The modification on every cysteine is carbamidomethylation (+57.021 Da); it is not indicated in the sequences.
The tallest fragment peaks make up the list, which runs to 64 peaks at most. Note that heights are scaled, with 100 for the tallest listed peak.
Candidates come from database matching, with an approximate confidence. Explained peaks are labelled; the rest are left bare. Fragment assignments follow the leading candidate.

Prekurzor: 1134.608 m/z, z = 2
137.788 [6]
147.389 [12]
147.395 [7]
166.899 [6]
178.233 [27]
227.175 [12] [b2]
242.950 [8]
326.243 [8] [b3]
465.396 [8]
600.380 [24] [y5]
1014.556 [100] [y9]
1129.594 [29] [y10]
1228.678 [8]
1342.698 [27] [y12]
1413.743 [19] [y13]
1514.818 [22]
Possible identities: {"LLVLDEATANVDPTTDALIQR": "90%"}
Chemical formula: C98H166N26O35 | Bonds covered: 7 of 20 | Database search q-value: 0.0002 | Observed mass: 2267.201 Da | Stretches of unproven order: L4-T8, N10-V11, P13-D16, A17-R21

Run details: Organisms in this study: Spodoptera frugiperda and Trichoplusia ni. Sample conditions: strain: High Five; material: cells; extract: tryptic peptides, high pH reversed-phase prefractionated; method: MaxQuant Andromeda peak list, HCD FTMS. Protein cleavage by trypsin. The peak lists were processed by MaxQuant, which moves fragments of known charge to their 1+ m/z.